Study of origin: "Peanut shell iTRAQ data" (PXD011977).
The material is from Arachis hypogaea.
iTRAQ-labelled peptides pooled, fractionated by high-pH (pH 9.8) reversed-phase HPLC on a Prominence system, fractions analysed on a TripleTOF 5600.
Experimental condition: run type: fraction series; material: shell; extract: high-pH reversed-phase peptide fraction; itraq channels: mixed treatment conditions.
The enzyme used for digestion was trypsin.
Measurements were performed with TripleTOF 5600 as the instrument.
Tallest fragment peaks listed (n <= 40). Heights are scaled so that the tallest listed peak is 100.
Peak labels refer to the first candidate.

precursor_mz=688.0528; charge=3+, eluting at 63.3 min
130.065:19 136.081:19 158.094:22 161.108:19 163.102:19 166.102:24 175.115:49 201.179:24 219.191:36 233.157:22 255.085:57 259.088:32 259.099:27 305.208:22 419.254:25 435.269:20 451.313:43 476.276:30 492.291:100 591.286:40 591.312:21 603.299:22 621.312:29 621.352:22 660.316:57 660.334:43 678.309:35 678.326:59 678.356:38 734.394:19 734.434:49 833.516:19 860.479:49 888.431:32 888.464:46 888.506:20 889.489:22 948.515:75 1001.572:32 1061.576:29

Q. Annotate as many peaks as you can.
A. 435.269 y3 | 492.291 y4 | 948.515 y8 | 419.254 b1 | 476.276 b2 | 591.312 b3 | 678.326 b4 | 888.464 b6 | 1001.572 b7 | 158.094 y1-NH3 | 660.334 b4-H2O | 860.479 a6

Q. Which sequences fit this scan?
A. [iTRAQ8plex]-NGDSPLLLDVLEGFLR [very high]

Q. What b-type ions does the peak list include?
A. b1, b2, b3, b4, b6 and b7.

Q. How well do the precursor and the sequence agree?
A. Theoretical m/z = 688.0544, thus error = -2.3 ppm.

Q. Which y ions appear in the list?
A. y3, y4 and y8.

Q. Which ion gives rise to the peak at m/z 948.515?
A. The annotation at m/z 948.515 is y8, which stands for the last 8 residues (DVLEGFLR), charge 1+.